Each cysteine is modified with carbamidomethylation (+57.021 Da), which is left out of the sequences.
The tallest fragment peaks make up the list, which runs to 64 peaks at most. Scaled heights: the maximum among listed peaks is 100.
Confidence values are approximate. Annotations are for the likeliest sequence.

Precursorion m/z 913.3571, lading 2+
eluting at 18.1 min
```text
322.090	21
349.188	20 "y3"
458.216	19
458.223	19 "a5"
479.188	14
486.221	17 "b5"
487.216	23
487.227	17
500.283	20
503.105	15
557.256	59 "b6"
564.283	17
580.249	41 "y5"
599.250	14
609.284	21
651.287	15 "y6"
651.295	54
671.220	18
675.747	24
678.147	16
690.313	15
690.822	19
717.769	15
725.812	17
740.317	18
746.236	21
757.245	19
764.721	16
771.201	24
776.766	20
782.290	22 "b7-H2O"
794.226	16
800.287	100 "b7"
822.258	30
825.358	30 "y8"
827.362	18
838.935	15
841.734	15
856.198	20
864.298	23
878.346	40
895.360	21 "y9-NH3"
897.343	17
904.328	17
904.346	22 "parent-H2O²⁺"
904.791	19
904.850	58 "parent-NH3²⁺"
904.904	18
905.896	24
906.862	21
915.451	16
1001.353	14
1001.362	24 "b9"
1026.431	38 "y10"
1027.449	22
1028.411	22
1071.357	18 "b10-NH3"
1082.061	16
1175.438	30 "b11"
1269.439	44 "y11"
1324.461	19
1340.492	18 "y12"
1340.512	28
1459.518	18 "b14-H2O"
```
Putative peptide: AGDELAY(+79.97)NSSSACASSR - good
Modified residues: phosphorylation on Y7 | Formula: C68H109N22O33PS | Theoretical neutral mass: 1824.6986 Da | Precursor mass error: +0.6 ppm | Intensity explained: 40% | Cleavages seen: 7 of 16 | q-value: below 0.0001 | Protein: CDK2-associated and cullin domain-containing protein 1 (CACUL1, Q86Y37) | Residues: 350-366 | Protein's organism: Homo sapiens

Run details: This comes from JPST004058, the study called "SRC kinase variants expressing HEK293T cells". The sample is from Homo sapiens. Sample details: strain: HEK293T; material: cell lysate; extract: TiO2 phosphopeptide enrichment. Digestion: trypsin.